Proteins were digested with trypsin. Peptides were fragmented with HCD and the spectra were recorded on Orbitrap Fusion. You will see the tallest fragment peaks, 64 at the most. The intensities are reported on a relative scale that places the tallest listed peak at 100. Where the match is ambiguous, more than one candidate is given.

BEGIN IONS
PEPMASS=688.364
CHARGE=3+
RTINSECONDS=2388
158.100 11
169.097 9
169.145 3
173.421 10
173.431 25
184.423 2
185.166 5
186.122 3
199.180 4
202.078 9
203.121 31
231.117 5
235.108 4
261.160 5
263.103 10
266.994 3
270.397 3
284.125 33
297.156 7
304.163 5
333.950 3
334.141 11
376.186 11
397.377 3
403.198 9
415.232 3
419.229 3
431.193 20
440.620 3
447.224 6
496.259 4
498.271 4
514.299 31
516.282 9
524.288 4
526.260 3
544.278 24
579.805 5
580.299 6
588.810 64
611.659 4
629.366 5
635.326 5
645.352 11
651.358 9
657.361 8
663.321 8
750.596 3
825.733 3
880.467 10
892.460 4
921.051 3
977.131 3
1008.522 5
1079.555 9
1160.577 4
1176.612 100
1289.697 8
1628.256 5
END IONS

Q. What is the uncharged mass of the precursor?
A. In daltons, 2062.070, from (m/z − 1.00728) × 3.

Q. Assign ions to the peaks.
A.
304.163 y2+
514.299 y4+
651.358 y5+
880.467 y7+
1008.522 y8+
1079.555 y9+
1176.612 y10+
588.810 y10++
1289.697 y11+
645.352 y11++
611.659 y16+++
231.117 b2+
579.805 y10-H2O++
580.299 y10-NH3++
203.121 a2+
169.097 internal PA
235.108 internal DF-CO
261.160 internal FL
263.103 internal DF
284.125 internal PAD
297.156 internal PAQ
334.141 internal ADF
376.186 internal DFL
431.193 internal PADF
447.224 internal ADFL
526.260 internal PAQTQ
544.278 internal PADFL
657.361 internal PADFLI
663.321 internal PAQTQH

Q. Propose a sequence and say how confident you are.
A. MVPADFLIPAQTQHPIRE - 99%